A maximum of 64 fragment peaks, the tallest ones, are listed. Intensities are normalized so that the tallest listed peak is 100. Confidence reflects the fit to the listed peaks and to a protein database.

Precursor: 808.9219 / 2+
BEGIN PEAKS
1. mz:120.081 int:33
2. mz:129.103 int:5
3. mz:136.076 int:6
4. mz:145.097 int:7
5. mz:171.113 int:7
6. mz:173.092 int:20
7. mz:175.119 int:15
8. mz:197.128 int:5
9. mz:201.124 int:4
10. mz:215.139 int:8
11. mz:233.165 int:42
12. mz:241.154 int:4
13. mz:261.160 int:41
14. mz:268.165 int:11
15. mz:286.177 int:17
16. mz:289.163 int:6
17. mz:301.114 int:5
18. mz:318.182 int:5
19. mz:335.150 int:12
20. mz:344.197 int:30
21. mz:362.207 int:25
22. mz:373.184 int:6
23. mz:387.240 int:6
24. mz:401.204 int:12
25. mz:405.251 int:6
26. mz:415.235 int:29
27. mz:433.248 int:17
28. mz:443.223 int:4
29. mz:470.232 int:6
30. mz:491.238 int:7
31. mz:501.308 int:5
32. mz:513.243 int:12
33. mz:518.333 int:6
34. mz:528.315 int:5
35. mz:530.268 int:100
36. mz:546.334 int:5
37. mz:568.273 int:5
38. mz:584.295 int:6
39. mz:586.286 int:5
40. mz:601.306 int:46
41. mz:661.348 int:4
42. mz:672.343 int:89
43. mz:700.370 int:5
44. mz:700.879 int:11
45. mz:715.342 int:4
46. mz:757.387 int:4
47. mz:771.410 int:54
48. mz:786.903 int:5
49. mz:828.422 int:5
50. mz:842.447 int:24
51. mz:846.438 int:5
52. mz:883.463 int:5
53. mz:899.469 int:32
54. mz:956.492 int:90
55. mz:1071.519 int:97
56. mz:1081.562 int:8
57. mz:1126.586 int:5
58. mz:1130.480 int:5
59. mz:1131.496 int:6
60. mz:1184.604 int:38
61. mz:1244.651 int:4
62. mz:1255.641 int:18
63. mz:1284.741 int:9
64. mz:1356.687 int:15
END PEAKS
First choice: FLTALDGGAVAAPGSGGR 0.99
Elemental formula: C70H113N21O23
Matched intensity: 88%
Cleavages seen: 13 of 17
Taxon: Frankia alni
Residues the ladder does not order: F1-L2, P13-S15
Labelled peaks: y6 530.27; y13 1071.52; y12 956.49; y8 672.34; y9 771.41; y7 601.31; a2 233.17; b2 261.16; y14 1184.60; imm F 120.08; y11 899.47; b3-H2O 344.20; b4-H2O 415.24; b3 362.21; y10 842.45; internal TA 173.09; y15 1255.64; internal LTA 286.18; b4 433.25; y16 1356.69; y1 175.12; y6-NH3 513.24; internal TALD 401.20; internal LTA-H2O 268.17; internal LT 215.14; internal TA-CO 145.10; internal AV 171.11; y3 289.16; y12-NH3^2 470.23; a5 518.33; y14-NH3^2 584.30; a4 405.25; b5 546.33; b9-H2O 828.42; b5-H2O 528.32; b7-H2O 700.37; internal LT-H2O 197.13; internal DGGA 301.11; b9 846.44; b8-H2O 757.39

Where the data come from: Organism: Frankia alni ACN14a. Conditions of this sample: strain: ACN14a. Proteins were proteolysed with trypsin. Spectra from Q Exactive.